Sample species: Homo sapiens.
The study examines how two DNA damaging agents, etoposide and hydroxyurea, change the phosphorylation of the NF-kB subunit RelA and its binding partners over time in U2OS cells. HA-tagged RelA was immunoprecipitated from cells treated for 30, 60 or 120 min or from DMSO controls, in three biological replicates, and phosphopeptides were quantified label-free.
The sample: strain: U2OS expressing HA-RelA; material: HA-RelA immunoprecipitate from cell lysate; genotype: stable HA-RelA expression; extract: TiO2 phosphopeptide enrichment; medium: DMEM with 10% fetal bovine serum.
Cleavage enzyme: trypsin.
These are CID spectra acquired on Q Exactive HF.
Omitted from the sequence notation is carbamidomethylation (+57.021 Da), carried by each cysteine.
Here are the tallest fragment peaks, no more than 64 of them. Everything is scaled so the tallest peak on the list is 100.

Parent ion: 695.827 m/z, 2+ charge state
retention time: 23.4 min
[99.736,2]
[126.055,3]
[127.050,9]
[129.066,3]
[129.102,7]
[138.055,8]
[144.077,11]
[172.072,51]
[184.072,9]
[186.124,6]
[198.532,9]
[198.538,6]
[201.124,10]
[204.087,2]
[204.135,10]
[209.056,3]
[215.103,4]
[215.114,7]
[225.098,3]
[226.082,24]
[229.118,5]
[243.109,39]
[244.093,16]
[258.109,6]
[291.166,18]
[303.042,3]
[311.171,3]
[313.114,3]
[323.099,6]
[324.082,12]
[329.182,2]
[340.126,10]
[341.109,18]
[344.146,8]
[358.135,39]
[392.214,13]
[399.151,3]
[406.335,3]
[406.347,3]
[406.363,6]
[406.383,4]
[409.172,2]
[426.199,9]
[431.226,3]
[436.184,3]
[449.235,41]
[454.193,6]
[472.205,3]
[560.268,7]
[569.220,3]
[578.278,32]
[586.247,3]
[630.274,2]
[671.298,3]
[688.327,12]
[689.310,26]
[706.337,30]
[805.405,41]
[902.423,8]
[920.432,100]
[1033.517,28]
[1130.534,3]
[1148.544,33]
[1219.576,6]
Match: NGADIDVQEGTSGK (near certain)
Mods: none | Theoretical neutral mass: 1389.6372 Da | Share of listed intensity explained: 86% | Bond coverage: 11 of 13 | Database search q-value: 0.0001 | From protein: NF-kappa-B inhibitor epsilon (NFKBIE, O00221) | Location: 392-405 | Residues whose order the peaks leave open: N1-G2, G13-K14
Peak identities: y2 (204.135), y3 (291.166), y4 (392.214), y5 (449.235), y6 (578.278), y7 (706.337), y8 (805.405), y9 (920.432), y10 (1033.517), y11 (1148.544), y12 (1219.576), b2 (172.072), b3 (243.109), b4 (358.135), b6 (586.247), y1-H2O (129.102), y2-H2O (186.124), y5-H2O (431.226), y6-H2O (560.268), y7-H2O (688.327), y7-NH3 (689.310), y9-H2O (902.423), y11-H2O (1130.534), b3-H2O (225.098), b3-NH3 (226.082), b4-H2O (340.126), b4-NH3 (341.109), b5-NH3 (454.193), b6-NH3 (569.220), a2 (144.077), a3 (215.114), int(GA) (129.066), int(DI-CO) (201.124), int(DV) (215.103), int(DI) (229.118), int(GAD) (244.093), int(QE) (258.109), int(DID) (344.146), int(DVQE) (472.205)